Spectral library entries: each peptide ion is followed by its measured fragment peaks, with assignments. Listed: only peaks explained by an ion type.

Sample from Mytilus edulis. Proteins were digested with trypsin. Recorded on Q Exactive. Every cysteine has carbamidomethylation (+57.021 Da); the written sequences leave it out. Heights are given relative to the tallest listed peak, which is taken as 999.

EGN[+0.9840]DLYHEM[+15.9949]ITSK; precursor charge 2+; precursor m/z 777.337
[
110.070  337 = Imm-H
129.102  999 = y_1-H2O
130.085  251 = y_1-NH3
136.075  248 = Imm-Y
147.112  598 = y_1
169.060  180 = b_2-H2O
216.133  201 = y_2-H2O
231.059  208 = internal N[+0.9840]D
234.144  747 = y_2
267.106  125 = internal HE
335.190  498 = y_3
399.112  830 = b_4-H2O
431.209  101 = y_7++
448.273  113 = y_4
512.196  209 = b_5-H2O
531.310  267 = y_5-CH4SO
594.796  198 = y_10-CH4SO++
595.306  307 = y_5
626.789  118 = y_10++
652.310  193 = y_11-CH4SO++
660.354  395 = y_6-CH4SO
684.304  208 = y_11++
724.352  354 = y_6
745.341  232 = prec-CH4SO++
768.332  391 = prec-H2O++
797.407  913 = y_7-CH4SO
812.325  116 = b_7-H2O
830.330  224 = b_7
861.406  865 = y_7
941.365  332 = b_8-H2O
959.358  175 = b_8
1024.472  372 = y_8
1088.389  242 = b_9-H2O
1137.549  97 = y_9
1201.472  94 = b_10-H2O
]
Match confidence: almost certain, 99%